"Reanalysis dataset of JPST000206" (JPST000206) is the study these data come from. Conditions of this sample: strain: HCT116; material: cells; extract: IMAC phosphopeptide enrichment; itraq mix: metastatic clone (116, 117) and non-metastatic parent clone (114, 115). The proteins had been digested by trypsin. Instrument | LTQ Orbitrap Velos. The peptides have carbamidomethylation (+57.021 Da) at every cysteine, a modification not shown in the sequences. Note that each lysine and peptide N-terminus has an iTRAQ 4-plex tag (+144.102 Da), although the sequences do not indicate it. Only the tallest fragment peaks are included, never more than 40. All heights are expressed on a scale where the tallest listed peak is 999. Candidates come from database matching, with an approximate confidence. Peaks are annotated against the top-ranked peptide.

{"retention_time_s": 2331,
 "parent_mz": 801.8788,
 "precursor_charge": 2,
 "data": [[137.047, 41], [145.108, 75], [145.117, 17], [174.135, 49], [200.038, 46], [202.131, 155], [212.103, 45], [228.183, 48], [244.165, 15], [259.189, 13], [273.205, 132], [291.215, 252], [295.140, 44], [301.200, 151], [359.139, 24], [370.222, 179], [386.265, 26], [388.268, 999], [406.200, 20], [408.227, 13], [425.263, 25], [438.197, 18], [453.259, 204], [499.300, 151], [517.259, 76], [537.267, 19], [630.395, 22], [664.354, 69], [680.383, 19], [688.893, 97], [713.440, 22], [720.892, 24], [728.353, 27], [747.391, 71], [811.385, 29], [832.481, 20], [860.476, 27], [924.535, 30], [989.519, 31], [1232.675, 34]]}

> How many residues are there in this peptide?
Number of residues: 11.

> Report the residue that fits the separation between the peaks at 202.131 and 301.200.
A difference of 99.069 is observed; it matches valine (V), residue mass 99.068.

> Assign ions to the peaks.
291.215 y1; 388.268 y2; 630.395 y4; 202.131 b1; 301.200 b2; 499.300 y3-H2O; 370.222 b3-H3PO4; 517.259 b4-H3PO4; 728.353 b6-H3PO4; 174.135 a1; 273.205 a2; 212.103 PN internal; 359.139 M(ox)PN internal

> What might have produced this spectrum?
{"GVS(ph)M(ox)PNM(ox)LEPK": 0.99}